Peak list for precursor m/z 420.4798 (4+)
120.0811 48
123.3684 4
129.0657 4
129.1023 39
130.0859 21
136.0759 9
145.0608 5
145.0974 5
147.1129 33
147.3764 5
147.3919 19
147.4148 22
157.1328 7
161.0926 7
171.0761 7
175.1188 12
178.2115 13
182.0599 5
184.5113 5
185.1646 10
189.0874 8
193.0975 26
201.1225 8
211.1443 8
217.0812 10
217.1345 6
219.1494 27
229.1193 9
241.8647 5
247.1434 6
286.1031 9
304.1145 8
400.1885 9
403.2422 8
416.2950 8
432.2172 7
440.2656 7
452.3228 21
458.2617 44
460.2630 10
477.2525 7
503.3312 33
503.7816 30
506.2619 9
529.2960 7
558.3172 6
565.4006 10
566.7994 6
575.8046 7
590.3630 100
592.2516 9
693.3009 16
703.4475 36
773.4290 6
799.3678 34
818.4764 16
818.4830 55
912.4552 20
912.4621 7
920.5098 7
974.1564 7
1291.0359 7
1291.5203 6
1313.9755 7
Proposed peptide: KISEAGSSTDLSSLRK [secure, 99%]
Modifications: none | Formula: C69H123N21O27 | Theoretical neutral mass: 1677.8897 Da | Error: +0.2 ppm | Bond coverage: 10 of 15 | Species: Trichoplusia ni
Ions assigned: y1+ (147.1129); y3+ (416.2950); y4+ (503.3312); y5+ (590.3630); y6+ (703.4475); y7+ (818.4764); y8++ (460.2630); y9++ (503.7816); y11++ (575.8046); b4+ (458.2617); b5+ (529.2960); y1-H2O+ (129.1023); y1-NH3+ (130.0859); y11-H2O++ (566.7994); internal STD-H2O (286.1031); internal STD (304.1145)

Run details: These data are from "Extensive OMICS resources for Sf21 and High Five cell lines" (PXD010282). Species listed for the study: Spodoptera frugiperda and Trichoplusia ni. Recorded for this sample: strain: High Five; material: cells; extract: tryptic peptides, high pH reversed-phase prefractionated; method: MaxQuant Andromeda peak list, HCD FTMS. Peptides were produced with trypsin as the protease. The peak lists were processed by MaxQuant, which moves fragments of known charge to their 1+ m/z.